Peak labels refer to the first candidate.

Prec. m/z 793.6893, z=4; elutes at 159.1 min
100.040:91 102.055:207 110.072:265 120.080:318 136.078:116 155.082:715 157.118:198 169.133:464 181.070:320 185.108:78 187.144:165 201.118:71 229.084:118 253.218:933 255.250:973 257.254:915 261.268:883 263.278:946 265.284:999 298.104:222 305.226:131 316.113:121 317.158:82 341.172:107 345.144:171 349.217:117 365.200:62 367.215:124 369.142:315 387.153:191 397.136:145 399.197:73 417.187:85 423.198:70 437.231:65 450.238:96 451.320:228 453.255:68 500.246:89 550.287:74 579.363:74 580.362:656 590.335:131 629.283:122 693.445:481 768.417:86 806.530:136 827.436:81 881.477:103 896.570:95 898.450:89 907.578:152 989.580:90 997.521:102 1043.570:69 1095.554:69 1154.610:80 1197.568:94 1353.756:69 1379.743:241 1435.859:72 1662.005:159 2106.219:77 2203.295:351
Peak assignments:
m/z 451.320: y1 +K[TMTpro]
m/z 580.362: y2 +E
m/z 693.445: y3 +L
m/z 806.530: y4 +L
m/z 907.578: y5 +T
m/z 989.580: y17 2+
m/z 2106.219: y19 +GA
m/z 2203.295: y20 +P
m/z 100.040: b1 +[Acetyl]-G
m/z 229.084: b2 +E
m/z 316.113: b3 +S
m/z 387.153: b4 +A
m/z 629.283: b6 +LE
m/z 898.450: b20 2+
m/z 298.104: b3-H2O
m/z 369.142: b4-H2O
m/z 102.055: imm(E)
m/z 110.072: imm(H)
Proposed peptide: [Acetyl]-GESALESGPVPGAPGGGPVHAVTVVTLLEK[TMTpro] - 0.90
Modifications: acetylation on the N-terminus and a TMTpro tag on K30 | Elemental formula: C135[13C]7H232N34[15N]2O45 | Calculated mass: 3170.7148 Da | Precursor mass error: +4.2 ppm | Share of listed intensity explained: 26% | Backbone bonds with an ion: 14 of 29 | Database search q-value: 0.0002 | Measured neutral mass: 3170.728 Da | Residues the ladder does not order: L5-E6, S7-V10, G12-A13, P14-H20, A21-V25

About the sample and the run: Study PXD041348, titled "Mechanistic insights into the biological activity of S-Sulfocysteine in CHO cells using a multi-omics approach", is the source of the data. The material is from Cricetulus griseus. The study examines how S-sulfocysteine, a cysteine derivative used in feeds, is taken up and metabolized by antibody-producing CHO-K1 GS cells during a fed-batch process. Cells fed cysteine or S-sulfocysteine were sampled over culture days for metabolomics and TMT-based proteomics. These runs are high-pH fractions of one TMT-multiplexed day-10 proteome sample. Sample details: run type: fraction series; strain: CHO-K1 GS; material: cells; extract: tryptic peptides, high pH reversed-phase fraction; fraction: fraction 3. Proteins were digested with trypsin. Measured on timsTOF Pro.